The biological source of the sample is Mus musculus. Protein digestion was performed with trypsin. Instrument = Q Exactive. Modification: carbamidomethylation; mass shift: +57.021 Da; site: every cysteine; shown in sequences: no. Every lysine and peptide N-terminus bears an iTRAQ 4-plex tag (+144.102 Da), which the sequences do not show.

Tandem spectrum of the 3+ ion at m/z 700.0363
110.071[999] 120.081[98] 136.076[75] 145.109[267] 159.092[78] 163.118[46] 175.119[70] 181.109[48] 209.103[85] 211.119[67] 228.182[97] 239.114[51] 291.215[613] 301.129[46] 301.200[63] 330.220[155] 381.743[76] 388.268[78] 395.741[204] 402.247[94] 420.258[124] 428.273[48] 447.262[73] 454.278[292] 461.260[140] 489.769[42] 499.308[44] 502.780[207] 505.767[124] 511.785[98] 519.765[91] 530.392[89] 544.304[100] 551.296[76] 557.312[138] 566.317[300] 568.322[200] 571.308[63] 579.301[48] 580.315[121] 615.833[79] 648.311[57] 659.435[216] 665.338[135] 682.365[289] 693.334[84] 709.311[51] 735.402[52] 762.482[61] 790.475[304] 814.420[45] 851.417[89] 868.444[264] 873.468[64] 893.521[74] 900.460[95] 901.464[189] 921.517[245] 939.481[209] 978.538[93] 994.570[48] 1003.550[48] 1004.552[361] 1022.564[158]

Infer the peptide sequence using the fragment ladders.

For precursor m/z 700.0363 and charge 3+: neutral mass 2097.087 Da.

With water plus a proton (19.018) as the starting point, the y ladder from the C-terminus reads:
y1 291.215: +272.197 = K(+144.10)
y2 454.278: +163.063 = Y
y3 568.322: +114.044 = N
y4 682.365: +114.043 = N
y5 868.444: +186.079 = W
y6 939.481: +71.037 = A
The gap from the last y ion to the whole peptide (MH+) is 1158.61, which corresponds to a gap of unknown composition

b ladder, starting at 1.007 for a proton, read from the N-terminus:
b2 530.392: +529.385 = tentatively K(+144.10) + L/I, after taking off the terminal +144.10, order unknown
b3 659.435: +129.043 = E
b4 790.475: +131.040 = M
b5 921.517: +131.042 = M
b6 1022.564: +101.047 = T

Joining the ladders at b 1022.564 and y 939.481: 137.06 = H

Result: (529.385 Da)EMMTHAWNNYK, incomplete where a mass is shown.

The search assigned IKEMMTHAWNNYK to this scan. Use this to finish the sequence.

The gap of 529.385 is (itraq4)-IK(itraq4), calculated 529.383.
The peptide's calculated mass is 2097.087 Da.

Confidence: 99%
What each peak is: imm(H) 110.071; imm(Y) 136.076; intact tag 145.109; imm(W) 159.092; internal HA-CO 181.109; internal HA 209.103; internal TH-CO 211.119; internal TH 239.114; y1 291.215; internal WN 301.129; b3²⁺ 330.220; b4²⁺ 395.741; internal KE 402.247; y2 454.278; b5²⁺ 461.260; b6-H2O²⁺ 502.780; b6²⁺ 511.785; b2 530.392; y3-NH3 551.296; y3 568.322; b7-H2O²⁺ 571.308; b7²⁺ 580.315; b8²⁺ 615.833; b3 659.435; y4-NH3 665.338; y4 682.365; a4 762.482; b4 790.475; y5-NH3 851.417; y5 868.444; a5 893.521; b5 921.517; y6 939.481; a6 994.570; b6-H2O 1004.552; b6 1022.564